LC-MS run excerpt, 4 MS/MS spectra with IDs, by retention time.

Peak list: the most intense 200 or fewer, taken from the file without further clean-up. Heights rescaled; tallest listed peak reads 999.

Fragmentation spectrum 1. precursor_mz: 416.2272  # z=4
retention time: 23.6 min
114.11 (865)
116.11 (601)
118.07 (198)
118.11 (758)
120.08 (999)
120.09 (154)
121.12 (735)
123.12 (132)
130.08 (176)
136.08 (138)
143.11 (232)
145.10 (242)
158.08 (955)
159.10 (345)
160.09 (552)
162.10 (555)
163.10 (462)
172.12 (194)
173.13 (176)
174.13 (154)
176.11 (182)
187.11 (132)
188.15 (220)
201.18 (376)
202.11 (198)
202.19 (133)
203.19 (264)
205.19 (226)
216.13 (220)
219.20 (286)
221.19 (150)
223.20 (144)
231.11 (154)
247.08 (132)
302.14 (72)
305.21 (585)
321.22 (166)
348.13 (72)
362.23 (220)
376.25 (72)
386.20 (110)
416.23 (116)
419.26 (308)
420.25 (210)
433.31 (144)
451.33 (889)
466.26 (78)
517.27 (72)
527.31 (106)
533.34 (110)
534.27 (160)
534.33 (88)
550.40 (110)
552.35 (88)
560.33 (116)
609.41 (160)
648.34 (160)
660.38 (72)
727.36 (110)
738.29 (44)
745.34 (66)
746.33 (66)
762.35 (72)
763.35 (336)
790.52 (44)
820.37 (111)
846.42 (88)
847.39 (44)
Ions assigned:
451.33,y1 +K(itraq8)
550.40,y2 +V
419.26,b1 +(itraq8)-N
534.27,b2 +D
648.34,b3 +N
763.35,b4 +D
433.31,y1-H2O
517.27,b2-NH3
745.34,b4-H2O
746.33,b4-NH3
847.39,b5-NH3
416.23,p 4+
114.11,reporter
116.11,reporter
118.11,reporter
121.12,reporter
Call: (itraq8)-NDNDTFTVK(itraq8) (firm)
Precursor error: -5.1 ppm
Cleavages seen: 6 of 8
Residues whose order the peaks leave open: T5-T7

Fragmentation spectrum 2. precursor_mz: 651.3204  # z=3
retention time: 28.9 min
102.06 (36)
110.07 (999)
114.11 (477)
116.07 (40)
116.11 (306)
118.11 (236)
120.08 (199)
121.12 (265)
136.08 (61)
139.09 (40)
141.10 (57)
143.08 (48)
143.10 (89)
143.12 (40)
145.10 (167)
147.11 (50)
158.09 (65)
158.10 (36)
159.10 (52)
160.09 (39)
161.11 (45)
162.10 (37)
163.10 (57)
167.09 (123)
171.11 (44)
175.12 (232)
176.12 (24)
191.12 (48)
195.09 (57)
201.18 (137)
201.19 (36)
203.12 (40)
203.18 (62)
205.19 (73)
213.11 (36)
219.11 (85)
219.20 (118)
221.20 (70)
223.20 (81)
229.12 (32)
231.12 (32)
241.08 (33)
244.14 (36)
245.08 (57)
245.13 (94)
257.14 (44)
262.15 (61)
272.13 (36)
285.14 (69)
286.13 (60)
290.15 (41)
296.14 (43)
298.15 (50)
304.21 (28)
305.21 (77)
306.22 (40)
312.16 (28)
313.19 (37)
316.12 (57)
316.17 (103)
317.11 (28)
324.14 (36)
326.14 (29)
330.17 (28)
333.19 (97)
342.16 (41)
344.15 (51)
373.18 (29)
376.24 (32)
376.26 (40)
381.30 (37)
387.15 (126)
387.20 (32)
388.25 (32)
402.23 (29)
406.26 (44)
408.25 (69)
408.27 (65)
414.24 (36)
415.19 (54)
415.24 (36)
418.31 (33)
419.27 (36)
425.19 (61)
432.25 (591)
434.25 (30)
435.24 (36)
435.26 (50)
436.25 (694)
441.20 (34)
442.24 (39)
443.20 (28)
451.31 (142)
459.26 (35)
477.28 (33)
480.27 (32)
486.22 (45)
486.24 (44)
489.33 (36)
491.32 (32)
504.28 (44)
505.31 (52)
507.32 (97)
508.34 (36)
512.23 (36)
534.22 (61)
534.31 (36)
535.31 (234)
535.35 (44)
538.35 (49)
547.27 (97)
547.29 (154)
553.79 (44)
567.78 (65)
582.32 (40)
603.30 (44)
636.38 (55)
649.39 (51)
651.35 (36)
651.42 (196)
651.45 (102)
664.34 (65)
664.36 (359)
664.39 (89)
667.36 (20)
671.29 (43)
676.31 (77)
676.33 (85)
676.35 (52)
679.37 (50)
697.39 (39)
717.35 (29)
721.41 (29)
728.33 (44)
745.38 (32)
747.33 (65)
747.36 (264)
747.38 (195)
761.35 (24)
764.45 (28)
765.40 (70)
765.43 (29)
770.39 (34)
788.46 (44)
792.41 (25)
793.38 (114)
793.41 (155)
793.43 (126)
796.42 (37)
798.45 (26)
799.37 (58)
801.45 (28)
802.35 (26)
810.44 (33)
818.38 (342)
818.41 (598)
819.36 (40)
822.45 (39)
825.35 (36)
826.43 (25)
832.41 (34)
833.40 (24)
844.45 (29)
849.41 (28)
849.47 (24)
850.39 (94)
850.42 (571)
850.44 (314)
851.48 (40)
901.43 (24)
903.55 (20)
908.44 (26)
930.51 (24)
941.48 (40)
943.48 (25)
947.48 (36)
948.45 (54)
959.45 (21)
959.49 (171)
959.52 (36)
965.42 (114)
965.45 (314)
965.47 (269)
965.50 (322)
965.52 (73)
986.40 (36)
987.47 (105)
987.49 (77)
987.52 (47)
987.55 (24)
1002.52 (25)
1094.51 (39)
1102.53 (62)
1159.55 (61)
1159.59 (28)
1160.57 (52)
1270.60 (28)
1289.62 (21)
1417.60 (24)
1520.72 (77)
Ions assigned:
175.12,y1 +R
262.15,y2 +S
333.19,y3 +A
167.09,y3 2+
432.25,y4 +V
547.29,y5 +D
676.33,y6 +E
747.36,y7 +A
818.41,y8 +A
965.47,y9 +F
1102.53,y10 +H
1159.55,y11 +G
436.25,b1 +(itraq8)-M
535.31,b2 +V
664.36,b3 +E
793.41,b4 +E
850.42,b5 +G
987.49,b6 +H
567.78,b7 2+ +F
603.30,b8 2+ +A
1520.72,b11 +AED
158.09,y1-NH3
244.14,y2-H2O
245.13,y2-NH3
316.17,y3-NH3
414.24,y4-H2O
948.45,y9-NH3
1270.60,y12-H2O
832.41,b5-H2O
408.25,a1
507.32,a2
959.49,a6
143.08,internal AA
171.11,internal VA
191.12,internal FA-CO
195.09,internal GH
219.11,internal FA
245.08,internal ED
290.15,internal FAA
387.15,internal AAED
102.06,imm E
110.07,imm H
305.21,intact tag
114.11,reporter
116.11,reporter
118.11,reporter
121.12,reporter
176.12,y1 isotope
Call: (itraq8)-MVEEGHFAAEDVASR (firm)
Precursor error: -1.0 ppm
Cleavages seen: 14 of 14
From protein: Spectrin alpha, erythrocytic 1 (SPTA1, A0ABI7X0K1)
Residues: 850-864
Residues whose order the peaks leave open: none

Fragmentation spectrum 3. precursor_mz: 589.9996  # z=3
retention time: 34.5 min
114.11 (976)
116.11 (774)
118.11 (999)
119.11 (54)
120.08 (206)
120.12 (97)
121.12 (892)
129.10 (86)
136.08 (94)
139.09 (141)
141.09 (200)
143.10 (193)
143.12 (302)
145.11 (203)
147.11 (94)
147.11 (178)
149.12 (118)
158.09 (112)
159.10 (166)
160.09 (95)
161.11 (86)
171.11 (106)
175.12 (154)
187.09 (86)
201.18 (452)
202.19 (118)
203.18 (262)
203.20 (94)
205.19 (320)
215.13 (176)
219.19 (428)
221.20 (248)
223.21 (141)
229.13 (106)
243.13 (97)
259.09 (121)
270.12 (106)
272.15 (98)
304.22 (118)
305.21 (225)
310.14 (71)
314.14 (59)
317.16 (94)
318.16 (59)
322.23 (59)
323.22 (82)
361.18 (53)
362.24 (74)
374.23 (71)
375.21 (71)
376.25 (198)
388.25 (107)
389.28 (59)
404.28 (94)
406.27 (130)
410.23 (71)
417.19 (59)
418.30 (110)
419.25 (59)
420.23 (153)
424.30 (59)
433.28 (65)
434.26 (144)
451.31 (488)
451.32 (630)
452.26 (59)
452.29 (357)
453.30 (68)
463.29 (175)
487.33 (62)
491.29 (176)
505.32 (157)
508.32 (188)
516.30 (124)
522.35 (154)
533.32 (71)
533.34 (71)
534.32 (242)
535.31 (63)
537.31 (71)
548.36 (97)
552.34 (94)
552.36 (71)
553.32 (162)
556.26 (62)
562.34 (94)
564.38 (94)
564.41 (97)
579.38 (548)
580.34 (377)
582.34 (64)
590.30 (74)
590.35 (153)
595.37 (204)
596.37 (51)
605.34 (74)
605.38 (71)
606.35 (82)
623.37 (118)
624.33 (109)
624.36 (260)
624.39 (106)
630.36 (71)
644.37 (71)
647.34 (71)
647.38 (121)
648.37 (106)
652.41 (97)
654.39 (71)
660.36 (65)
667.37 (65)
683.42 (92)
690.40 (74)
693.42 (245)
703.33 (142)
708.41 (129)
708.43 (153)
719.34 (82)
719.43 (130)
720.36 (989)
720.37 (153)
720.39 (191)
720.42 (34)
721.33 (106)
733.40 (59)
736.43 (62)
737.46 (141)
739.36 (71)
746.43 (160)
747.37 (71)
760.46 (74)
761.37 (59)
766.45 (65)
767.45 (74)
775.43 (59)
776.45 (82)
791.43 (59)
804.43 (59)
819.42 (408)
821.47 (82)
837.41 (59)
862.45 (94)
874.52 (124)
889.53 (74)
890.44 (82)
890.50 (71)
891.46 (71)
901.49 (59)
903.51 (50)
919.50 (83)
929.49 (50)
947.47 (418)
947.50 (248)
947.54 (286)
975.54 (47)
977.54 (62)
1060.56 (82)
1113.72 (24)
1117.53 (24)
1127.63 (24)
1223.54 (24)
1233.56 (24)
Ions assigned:
451.32,y1 +K(itraq8)
522.35,y2 +A
579.38,y3 +G
708.41,y4 +E
582.34,y9 2+
491.29,b1 +(itraq8)-W
605.34,b2 +N
720.37,b3 +D
819.42,b4 +V
947.50,b6 +AG
1060.56,b7 +L
505.32,y2-NH3
562.34,y3-NH3
690.40,y4-H2O
516.30,y8-NH3 2+
703.33,b3-NH3
929.49,b6-H2O
463.29,a1
919.50,a6
305.21,intact tag
114.11,reporter
116.11,reporter
118.11,reporter
119.11,reporter
120.12,reporter
121.12,reporter
Call: (itraq8)-WNDVAGLEGAK(itraq8) (firm)
Precursor error: -0.4 ppm
Cleavages seen: 9 of 10
From protein: vesicle-fusing ATPase (A0ABI7WDE1)
Residues: 126-136
Residues whose order the peaks leave open: A5-G6

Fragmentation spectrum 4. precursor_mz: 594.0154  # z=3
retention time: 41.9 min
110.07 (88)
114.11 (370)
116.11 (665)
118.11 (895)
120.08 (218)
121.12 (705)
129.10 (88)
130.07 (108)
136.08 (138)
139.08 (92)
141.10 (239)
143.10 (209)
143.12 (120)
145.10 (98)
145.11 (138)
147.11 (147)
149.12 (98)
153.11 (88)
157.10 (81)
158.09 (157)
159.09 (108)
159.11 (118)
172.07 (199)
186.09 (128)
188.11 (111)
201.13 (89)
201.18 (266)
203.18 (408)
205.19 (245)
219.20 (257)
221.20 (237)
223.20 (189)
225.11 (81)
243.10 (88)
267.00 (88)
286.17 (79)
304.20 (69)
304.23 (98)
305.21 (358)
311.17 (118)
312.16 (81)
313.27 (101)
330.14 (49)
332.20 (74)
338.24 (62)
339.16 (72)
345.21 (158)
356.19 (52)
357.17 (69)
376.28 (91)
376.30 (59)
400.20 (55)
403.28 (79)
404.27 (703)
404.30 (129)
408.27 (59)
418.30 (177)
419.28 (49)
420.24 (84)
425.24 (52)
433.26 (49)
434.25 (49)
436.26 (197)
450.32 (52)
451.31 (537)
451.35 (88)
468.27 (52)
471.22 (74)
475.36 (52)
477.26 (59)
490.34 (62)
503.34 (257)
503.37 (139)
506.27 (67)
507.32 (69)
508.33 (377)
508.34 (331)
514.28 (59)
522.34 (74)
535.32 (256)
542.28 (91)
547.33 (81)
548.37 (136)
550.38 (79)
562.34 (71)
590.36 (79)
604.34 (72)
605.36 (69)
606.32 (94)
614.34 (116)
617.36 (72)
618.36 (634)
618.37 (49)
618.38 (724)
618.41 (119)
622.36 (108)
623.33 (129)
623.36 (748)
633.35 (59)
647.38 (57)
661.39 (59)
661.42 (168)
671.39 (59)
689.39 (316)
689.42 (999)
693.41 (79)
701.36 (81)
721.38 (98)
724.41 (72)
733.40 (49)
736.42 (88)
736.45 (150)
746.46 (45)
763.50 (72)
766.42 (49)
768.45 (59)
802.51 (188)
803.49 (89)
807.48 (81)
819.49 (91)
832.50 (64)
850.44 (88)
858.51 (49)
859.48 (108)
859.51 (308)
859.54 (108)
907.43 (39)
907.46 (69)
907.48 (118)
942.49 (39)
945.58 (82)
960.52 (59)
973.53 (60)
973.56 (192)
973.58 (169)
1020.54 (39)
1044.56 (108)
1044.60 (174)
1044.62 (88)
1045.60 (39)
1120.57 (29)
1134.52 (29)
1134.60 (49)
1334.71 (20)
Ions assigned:
451.31,y1 +K(itraq8)
508.34,y2 +G
623.36,y3 +D
736.45,y4 +I
807.48,y5 +A
404.27,b1 +(itraq8)-V
503.34,b2 +V
618.38,b3 +D
689.42,b4 +A
802.51,b5 +L
859.51,b6 +G
973.56,b7 +N
1044.60,b8 +A
605.36,y3-H2O
960.52,y7-H2O
671.39,b4-H2O
661.42,a4
356.19,internal ALGN
357.17,internal DALG
305.21,intact tag
114.11,reporter
116.11,reporter
118.11,reporter
121.12,reporter
1045.60,b8 isotope
Call: (itraq8)-VVDALGNAIDGK(itraq8) (firm)
Precursor error: -6.1 ppm
Cleavages seen: 11 of 11
From protein: ATP synthase subunit alpha (ATP5F1A, A0ABI7YD11)
Residues: 150-161
Residues whose order the peaks leave open: none

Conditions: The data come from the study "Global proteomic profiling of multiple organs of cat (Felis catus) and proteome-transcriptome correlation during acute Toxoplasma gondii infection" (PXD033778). The analysed material came from Felis catus. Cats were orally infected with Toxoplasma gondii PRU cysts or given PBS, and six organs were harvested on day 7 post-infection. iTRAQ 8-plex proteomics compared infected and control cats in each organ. Protein digestion was performed with trypsin. Instrument of acquisition: TripleTOF 5600.